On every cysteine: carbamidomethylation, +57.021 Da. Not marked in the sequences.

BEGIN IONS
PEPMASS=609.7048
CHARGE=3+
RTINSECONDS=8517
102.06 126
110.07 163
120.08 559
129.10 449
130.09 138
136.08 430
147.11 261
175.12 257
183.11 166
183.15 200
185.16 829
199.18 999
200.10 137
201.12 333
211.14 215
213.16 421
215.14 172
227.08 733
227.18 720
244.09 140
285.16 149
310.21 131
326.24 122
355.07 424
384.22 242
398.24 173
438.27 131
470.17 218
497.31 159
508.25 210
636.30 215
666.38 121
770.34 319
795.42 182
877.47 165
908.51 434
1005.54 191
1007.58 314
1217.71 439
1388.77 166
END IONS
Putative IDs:
1. LIVIGNPLVLEEVYKK (99%)
Modifications: none | Elemental formula: C87H147N19O23 | Precursor error: +0.5 ppm | Bonds covered: 10 of 15 | Neutral mass: 1826.093 Da | Order taken from the database: G5-N6, P7-L8, E12-V13, Y14-K15
Matched peaks:
102.06 Imm-E
129.10 y1-H2O
130.09 y1-NH3
136.08 Imm-Y
147.11 y1
199.18 a2
227.18 b2
285.16 int(IGN)
310.21 int(PLV)
326.24 b3
384.22 int(VIGN)
438.27 y3
666.38 y5
795.42 y6
908.51 y7
1007.58 y8
1217.71 y10
1388.77 y12

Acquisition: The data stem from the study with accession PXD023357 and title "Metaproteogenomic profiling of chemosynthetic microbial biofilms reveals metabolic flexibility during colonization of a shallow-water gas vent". Experimental condition: organism: microbial mat metagenome (Epsilon- and Gammaproteobacteria); material: filamentous microbial biofilm; setting: shallow-water marine gas vent, about 3 m depth; extract: total protein, Laemmli buffer and urea, in-gel trypsin digest; method: label-free nanoLC-MS/MS, C18, Q Exactive HF, data-dependent acquisition. Protease used: trypsin.